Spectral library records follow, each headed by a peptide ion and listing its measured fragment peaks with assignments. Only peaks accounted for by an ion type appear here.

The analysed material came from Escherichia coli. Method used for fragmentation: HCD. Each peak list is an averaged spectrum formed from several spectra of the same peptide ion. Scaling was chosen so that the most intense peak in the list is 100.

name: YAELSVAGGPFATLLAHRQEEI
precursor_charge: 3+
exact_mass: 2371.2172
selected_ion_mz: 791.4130
mz: [207.113, 212.104, 228.135, 235.108, 243.135, 302.152, 314.173, 316.167, 359.174, 364.151, 477.237, 674.351, 754.397, 762.914, 811.410, 819.936, 846.448, 855.454, 882.445, 904.988, 939.498, 948.507, 995.530, 1005.045, 1069.566, 1108.615, 1209.662, 1280.699, 1524.822, 1638.860]
h: [78, 12, 66, 100, 15, 6, 13, 9, 36, 78, 10, 29, 12, 24, 51, 58, 9, 85, 62, 32, 11, 59, 48, 18, 10, 30, 52, 25, 14, 13]
assignment: ["a2", "internal GGP", "internal VAG", "b2", "y2-H2O", "internal GPF", "internal AEL", "internal PFA", "internal GGPF", "b3", "b4", "y5", "y13-NH3^2", "y13^2", "y6", "y15^2", "y16-H2O^2", "y16^2", "y7", "y17^2", "y18-H2O^2", "y18^2", "y8", "y19^2", "y20^2", "y9", "y10", "y11", "y13", "y15"]
Match probability: 99%

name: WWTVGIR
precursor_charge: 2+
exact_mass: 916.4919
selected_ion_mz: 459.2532
mz: [72.081, 74.061, 86.097, 112.087, 129.102, 143.118, 157.097, 158.092, 159.092, 171.113, 173.129, 175.119, 183.113, 201.123, 258.145, 271.177, 288.203, 328.198, 345.171, 345.224, 373.166, 427.267, 444.293, 450.740, 527.331, 528.317, 545.341, 713.409, 731.419]
h: [54, 6, 100, 3, 13, 11, 1, 6, 73, 5, 9, 30, 2, 9, 3, 3, 4, 7, 14, 20, 4, 2, 16, 2, 2, 2, 69, 3, 21]
assignment: ["immonium V", "immonium T", "immonium L/I", "immonium R-NH3", "internal VG-CO", "internal GI-CO", "internal VG", "y1-NH3", "immonium W", "internal GI", "internal TV-CO", "y1", "internal TV-H2O", "internal TV", "internal TVG", "y2-NH3", "y2", "y3-NH3", "a2", "y3", "b2", "y4-NH3", "y4", "prec-NH3^2", "y5-H2O", "y5-NH3", "y5", "y6-H2O", "y6"]
Match probability: 99%

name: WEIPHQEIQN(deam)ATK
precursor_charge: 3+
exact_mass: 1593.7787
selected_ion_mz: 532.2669
mz: [110.072, 116.071, 129.102, 130.086, 147.113, 159.092, 248.160, 316.129, 319.197, 332.164, 434.225, 535.271, 583.795, 804.416, 932.470]
h: [72, 10, 96, 46, 73, 100, 18, 16, 18, 4, 13, 20, 30, 9, 11]
assignment: ["immonium H", "y2-NH3^2", "y1-H2O", "y1-NH3", "y1", "immonium W", "y2", "b2", "y3", "b5^2", "y4", "y9^2", "y10^2", "y7", "y8"]
Match probability: 98%

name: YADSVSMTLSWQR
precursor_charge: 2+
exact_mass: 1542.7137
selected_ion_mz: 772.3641
mz: [136.076, 175.119, 197.129, 201.124, 203.067, 207.113, 215.139, 235.108, 256.093, 274.103, 303.178, 350.135, 419.155, 437.167, 489.257, 518.225, 576.290, 689.375, 790.422, 921.463, 990.486, 1008.495, 1107.563, 1194.596, 1309.622]
h: [88, 28, 5, 7, 8, 36, 6, 27, 6, 5, 7, 20, 16, 11, 9, 6, 23, 15, 29, 23, 7, 100, 16, 15, 19]
assignment: ["immonium Y", "y1", "internal TL-H2O", "internal LS", "internal DS", "a2", "internal TL", "b2", "internal ADS-H2O", "internal ADS", "y2", "b3", "b4-H2O", "b4", "y3", "b5-H2O", "y4", "y5", "y6", "y7", "y8-H2O", "y8", "y9", "y10", "y11"]
Match probability: 99%